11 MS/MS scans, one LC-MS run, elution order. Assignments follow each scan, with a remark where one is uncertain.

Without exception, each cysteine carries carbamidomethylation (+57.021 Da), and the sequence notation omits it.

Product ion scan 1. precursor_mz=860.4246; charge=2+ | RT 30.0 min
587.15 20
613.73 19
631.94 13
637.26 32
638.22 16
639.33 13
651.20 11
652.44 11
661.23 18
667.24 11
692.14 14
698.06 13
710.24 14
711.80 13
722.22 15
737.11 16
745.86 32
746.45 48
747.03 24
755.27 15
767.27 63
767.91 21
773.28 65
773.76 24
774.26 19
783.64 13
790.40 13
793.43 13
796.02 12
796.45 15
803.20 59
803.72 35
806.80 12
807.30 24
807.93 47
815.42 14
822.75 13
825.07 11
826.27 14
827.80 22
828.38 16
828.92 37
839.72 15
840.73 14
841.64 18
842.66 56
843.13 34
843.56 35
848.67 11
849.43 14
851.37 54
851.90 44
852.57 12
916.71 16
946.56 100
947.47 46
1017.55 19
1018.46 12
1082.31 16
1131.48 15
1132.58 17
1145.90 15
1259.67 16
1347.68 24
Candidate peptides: {"ADSVSKNAPPDFQNTK at M+1": 0.90}
Modified residues: none
Monoisotopic mass: 1717.8271 Da
Backbone bonds with an ion: 7 of 15
Stretches of unproven order: A1-D2, S3-S5, P10-D11, F12-K16
Fragment ions: 946.56 y8 | 773.28 b8 | 767.27 y14 2+ | 851.37 parent-H2O 2+ | 947.47 y8 isotope | 851.90 parent-NH3 2+ | 637.26 y5 | 1017.55 y9 | 638.22 y5 isotope | 1259.67 y11 | 1131.48 y10 | 849.43 y7 | 1018.46 y9 isotope

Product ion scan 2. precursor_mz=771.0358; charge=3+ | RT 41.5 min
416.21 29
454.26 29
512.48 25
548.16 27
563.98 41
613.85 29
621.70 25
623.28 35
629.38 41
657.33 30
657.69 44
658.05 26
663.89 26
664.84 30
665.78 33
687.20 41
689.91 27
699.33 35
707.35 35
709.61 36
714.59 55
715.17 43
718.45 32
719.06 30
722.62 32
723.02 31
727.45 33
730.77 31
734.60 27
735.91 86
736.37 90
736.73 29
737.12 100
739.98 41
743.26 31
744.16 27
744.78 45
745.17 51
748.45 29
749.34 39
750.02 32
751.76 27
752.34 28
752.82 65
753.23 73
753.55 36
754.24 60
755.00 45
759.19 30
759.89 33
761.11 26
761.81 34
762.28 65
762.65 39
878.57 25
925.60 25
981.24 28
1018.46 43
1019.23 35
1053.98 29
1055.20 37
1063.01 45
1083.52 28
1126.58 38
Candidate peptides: {"SVDNKTLHEAFSGCGTIVSCK at M+1": 0.35}
Fragment ions: 707.35 y6 | 665.78 b12 2+ | 416.21 b4 | 981.24 y9 | 548.16 b10 2+ | 878.57 b8-NH3 | 621.70 b11 2+

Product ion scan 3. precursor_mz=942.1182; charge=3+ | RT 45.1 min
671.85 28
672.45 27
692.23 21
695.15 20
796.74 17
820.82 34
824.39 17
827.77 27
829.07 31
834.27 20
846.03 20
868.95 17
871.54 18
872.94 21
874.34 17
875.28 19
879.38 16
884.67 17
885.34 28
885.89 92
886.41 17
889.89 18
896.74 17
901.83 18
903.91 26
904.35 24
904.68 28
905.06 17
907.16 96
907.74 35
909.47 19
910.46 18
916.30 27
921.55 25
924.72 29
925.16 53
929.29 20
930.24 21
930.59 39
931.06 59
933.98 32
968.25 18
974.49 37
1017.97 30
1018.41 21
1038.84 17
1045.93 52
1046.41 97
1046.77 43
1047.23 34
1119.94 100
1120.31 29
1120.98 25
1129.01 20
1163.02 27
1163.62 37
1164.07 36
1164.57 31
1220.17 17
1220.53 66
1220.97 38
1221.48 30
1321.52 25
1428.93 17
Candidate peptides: {"SPSLNSFGSSPDYAAPSSNTLNRPNSR at M+1": 0.45, "SPSLNSFGSSPDYAAPSSNTLN(+0.98)RPNSR": 0.15, "SPSLNSFGSSPDYAAPSSNTLNRPN(+0.98)SR": 0.15, "SPSLNSFGSSPDYAAPSSN(+0.98)TLNRPNSR": 0.15}
Either deamidation, or the instrument picked a heavier isotope.
Fragment ions, assuming the first: 1119.94 y21 2+ | 1046.41 y20 2+ | 1220.53 y23 2+ | 925.16 b19-H2O 2+ | 930.59 y17 2+ | 933.98 b19 2+ | 1017.97 y19 2+ | 671.85 y12 2+ | 1163.02 y22 2+ | 824.39 y15 2+ or b17-H2O 2+

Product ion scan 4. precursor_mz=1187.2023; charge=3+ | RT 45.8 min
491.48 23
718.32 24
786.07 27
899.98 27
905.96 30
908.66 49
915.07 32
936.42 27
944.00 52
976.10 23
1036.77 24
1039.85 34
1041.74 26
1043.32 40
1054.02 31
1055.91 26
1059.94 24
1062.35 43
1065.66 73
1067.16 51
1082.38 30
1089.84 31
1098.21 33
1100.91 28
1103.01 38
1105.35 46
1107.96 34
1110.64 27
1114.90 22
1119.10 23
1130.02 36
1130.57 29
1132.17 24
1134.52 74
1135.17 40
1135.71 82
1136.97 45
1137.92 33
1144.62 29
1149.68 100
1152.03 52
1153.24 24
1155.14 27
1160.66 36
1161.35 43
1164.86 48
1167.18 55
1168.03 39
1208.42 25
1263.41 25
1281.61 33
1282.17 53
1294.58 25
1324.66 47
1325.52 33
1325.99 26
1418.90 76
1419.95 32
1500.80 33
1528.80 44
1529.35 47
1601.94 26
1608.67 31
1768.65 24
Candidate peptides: {"ESGTQGYTSSWSSASGVANTYQTPHSEPVATENK at M+1": 0.75, "ESGTQ(+0.98)GYTSSWSSASGVANTYQTPHSEPVATENK": 0.05}
Fragment ions, assuming the first: 1418.90 y27 2+ | 1065.66 y20 2+ | 1167.18 b23-H2O 2+ | 944.00 y17 2+ | 908.66 y16 2+ | 1324.66 y25 2+ | 1528.80 y29 2+ | 1062.35 y30 3+ | 1144.62 y22 2+ | 1100.91 y21 2+ | 1208.42 y11 | 491.48 y4 | 1114.90 y32 3+

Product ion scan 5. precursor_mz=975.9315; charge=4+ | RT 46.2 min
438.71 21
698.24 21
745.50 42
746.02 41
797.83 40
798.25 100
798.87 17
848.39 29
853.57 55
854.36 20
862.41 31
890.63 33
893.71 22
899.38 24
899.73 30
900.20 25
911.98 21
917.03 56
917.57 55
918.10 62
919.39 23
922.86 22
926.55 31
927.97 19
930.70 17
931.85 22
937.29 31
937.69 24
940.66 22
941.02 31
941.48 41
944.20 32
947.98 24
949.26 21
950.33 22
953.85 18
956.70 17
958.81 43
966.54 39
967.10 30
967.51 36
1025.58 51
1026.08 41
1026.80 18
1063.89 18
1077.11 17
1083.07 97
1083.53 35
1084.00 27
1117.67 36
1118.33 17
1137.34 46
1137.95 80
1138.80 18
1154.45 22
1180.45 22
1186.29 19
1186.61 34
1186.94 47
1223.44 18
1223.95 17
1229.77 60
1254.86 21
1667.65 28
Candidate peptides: {"NTEFYGDEHLGSTTN(+0.98)GNMVHTPATGNYDDSLETRR": 0.60, "N(+0.98)TEFYGDEHLGSTTNGNMVHTPATGNYDDSLETRR": 0.05, "NTEFYGDEHLGSTTNGN(+0.98)MVHTPATGNYDDSLETRR": 0.05}
Too few site-determining ions to place the modification firmly.
Fragment ions, assuming the first: 1083.07 y30 3+ | 1025.58 y28 3+ | 1137.34 y31 3+ | 745.50 y20 3+ | 797.83 y14 2+ | 966.54 y17 2+ | 1117.67 y20 2+ | 1186.61 y32 3+ | 848.39 y15 2+ | 1667.65 b15 | 899.38 y25 3+ | 1154.45 y9 | 438.71 y7 2+ | 1063.89 y29 3+

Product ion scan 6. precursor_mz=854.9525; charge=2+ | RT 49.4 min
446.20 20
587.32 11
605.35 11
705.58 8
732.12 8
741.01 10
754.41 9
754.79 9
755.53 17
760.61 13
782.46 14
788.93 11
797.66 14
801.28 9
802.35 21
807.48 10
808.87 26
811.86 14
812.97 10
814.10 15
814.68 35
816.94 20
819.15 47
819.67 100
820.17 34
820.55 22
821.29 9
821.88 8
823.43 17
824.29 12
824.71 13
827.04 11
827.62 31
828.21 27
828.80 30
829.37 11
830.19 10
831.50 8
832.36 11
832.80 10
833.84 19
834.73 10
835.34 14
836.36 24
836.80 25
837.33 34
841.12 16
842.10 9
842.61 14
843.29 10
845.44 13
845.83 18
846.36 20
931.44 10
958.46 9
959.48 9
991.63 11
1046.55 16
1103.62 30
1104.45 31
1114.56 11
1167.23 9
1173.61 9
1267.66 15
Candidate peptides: {"SLVAAYGNGNTTIGLEK at M+1": 0.60}
Fragment ions: 1103.62 y11 | 446.20 y4 | 1046.55 y10 | 845.44 parent-H2O 2+ | 605.35 b6 | 587.32 b6-H2O

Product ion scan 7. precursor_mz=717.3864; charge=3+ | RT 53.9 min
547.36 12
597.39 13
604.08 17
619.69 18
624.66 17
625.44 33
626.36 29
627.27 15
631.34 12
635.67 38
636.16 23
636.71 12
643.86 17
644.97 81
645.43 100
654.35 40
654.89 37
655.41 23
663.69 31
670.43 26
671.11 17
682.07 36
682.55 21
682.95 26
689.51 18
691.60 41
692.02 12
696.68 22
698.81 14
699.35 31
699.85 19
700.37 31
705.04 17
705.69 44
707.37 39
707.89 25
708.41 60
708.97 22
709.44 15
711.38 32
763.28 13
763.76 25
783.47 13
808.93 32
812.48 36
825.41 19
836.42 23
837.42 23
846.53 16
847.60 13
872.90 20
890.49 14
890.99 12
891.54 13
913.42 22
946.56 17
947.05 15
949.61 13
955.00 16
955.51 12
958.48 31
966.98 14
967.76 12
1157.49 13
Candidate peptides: {"QIKDELDVFSKEAVLSEAK at M+1": 0.50}
Fragment ions: 644.97 b17 3+ | 654.35 y12 2+ | 711.38 parent-H2O 3+ | 825.41 b7-NH3 | 846.53 y8 | 890.49 y16 2+ | 547.36 y5

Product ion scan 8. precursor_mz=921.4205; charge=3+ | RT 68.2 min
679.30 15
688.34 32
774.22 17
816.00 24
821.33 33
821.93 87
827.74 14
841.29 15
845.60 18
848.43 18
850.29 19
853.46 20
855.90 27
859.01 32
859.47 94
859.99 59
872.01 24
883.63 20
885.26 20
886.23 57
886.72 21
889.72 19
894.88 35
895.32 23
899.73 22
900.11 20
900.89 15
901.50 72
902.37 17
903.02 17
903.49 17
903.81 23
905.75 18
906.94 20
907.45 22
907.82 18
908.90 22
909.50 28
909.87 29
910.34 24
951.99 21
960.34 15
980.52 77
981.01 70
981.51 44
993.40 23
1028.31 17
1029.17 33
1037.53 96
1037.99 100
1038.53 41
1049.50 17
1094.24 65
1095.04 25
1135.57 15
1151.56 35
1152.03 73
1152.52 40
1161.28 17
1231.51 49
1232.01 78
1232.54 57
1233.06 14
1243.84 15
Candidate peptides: {"GEICDINGTCVDAAEDEFFRLTTK at M+1": 0.80, "GEICDIN(+0.98)GTCVDAAEDEFFRLTTK": 0.05}
Either deamidation, or the instrument picked a heavier isotope.
Fragment ions, assuming the first: 1037.53 y18 2+ | 859.47 b8 | 1232.01 y21 2+ | 980.52 y17 2+ | 1152.03 y20 2+ | 901.50 y15 2+ | 1094.24 y19 2+ | 688.34 b6 | 951.99 y16 2+ | 960.34 b9 | 841.29 b8-H2O

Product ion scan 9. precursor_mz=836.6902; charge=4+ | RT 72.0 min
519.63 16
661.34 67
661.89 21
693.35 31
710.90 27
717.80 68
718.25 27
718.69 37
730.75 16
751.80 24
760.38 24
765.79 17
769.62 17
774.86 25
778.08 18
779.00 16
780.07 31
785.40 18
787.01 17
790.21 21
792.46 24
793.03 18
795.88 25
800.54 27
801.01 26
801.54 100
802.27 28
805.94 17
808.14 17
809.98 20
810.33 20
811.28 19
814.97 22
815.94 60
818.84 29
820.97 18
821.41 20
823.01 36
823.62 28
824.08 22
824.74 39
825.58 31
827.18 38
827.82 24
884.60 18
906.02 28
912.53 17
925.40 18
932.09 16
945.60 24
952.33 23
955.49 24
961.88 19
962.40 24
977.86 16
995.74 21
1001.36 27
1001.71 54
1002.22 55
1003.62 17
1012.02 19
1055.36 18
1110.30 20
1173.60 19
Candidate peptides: {"LGGIPVGVVAVETQTVM(+15.99)QIIPADPGQLDSHER at M+1": 0.45, "LGGIPVGVVAVETQTVM(+15.99)Q(+0.98)IIPADPGQLDSHER": 0.05}
Fragment ions, assuming the first: 717.80 y19 3+ or y13 2+ | 1001.71 y28 3+ | 693.35 b8 | 792.46 b9 | 1012.02 y18 2+ or b20 2+

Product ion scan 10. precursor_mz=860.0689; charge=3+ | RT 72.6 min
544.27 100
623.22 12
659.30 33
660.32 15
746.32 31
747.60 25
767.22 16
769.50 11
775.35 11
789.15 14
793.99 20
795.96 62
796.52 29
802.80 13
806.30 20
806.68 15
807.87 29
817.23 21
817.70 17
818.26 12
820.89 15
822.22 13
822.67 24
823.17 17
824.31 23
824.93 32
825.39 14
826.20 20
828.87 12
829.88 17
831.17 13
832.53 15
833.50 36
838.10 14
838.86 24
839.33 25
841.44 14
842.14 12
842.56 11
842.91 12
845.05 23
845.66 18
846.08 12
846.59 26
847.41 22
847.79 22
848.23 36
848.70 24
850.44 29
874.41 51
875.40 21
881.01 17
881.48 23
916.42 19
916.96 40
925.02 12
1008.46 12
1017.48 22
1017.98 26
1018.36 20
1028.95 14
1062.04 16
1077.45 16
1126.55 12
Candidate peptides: {"EYFAEAITNMYKELGASDPSANR at M+1": 0.65, "EYFAEAITN(+0.98)MYKELGASDPSANR": 0.15}
Either deamidation, or the instrument picked a heavier isotope.
Fragment ions, assuming the first: 544.27 y5 | 795.96 b13 2+ | 874.41 y9 | 659.30 y6 | 746.32 y7 | 824.31 b7 | 1017.48 b18 2+ | 875.40 y9 isotope | 916.42 b16 2+ | 881.01 b15 2+ | 660.32 y6 isotope

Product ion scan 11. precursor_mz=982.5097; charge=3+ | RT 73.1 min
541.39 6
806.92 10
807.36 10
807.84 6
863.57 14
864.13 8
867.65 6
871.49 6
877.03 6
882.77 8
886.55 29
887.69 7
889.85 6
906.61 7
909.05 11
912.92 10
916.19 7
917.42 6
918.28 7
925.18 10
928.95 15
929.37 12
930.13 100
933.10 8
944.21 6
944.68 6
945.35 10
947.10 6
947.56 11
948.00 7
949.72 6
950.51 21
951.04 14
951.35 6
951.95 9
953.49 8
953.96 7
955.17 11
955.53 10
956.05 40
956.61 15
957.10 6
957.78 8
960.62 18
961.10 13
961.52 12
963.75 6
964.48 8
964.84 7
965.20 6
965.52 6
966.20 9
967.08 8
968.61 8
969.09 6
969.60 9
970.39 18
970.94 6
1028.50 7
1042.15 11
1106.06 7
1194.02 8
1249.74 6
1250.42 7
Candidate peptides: {"LGEM(+15.99)CQQLGSVLSRPSWLPVPDFALK at M+1": 0.60}
Fragment ions: 956.05 y17 2+ | 886.55 y8 | 863.57 y15 2+ or b7 | 806.92 y14 2+ | 912.92 y16 2+ | 887.69 y8 isotope | 1249.74 y22 2+

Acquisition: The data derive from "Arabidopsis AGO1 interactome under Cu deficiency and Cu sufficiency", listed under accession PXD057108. Sample source (organism): Arabidopsis thaliana. The enzyme used for digestion was trypsin. For these measurements the instrument was Orbitrap Fusion and fragmentation was done by CID. Fragment masses are of low resolution, good to about 0.5 m/z.